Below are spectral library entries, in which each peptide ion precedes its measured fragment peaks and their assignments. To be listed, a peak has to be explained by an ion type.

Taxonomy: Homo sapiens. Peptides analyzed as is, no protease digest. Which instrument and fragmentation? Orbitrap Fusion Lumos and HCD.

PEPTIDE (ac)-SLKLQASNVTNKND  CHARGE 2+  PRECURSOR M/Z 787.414
225.1231	24	b2-H2O+
242.1862	67	internal LK
243.1449	44	internal NK
248.0875	27	y2+
344.1926	31	internal TNK
353.2180	24	b3-H2O+
371.2280	35	b3+
376.1826	68	y3+
466.3021	93	b4-H2O+
473.1985	23	y4-NH3+
484.3128	100	b4+
490.2257	43	y4+
574.2476	30	y5-NH3+
591.2739	68	y5+
612.3718	57	b5+
666.3475	24	y12++
720.8930	24	b13++
778.9015	94	p-NH3++
874.3846	30	y8-NH3+
884.4799	27	b8+
891.4156	54	y8+
945.4238	34	y9-NH3+
962.4540	68	y9+
983.5559	27	b9+
1073.4866	66	y10-NH3+
1090.5131	60	y10+
1186.5692	44	y11-NH3+
1198.6437	31	b11+
1203.5970	78	y11+
P(correct): 99%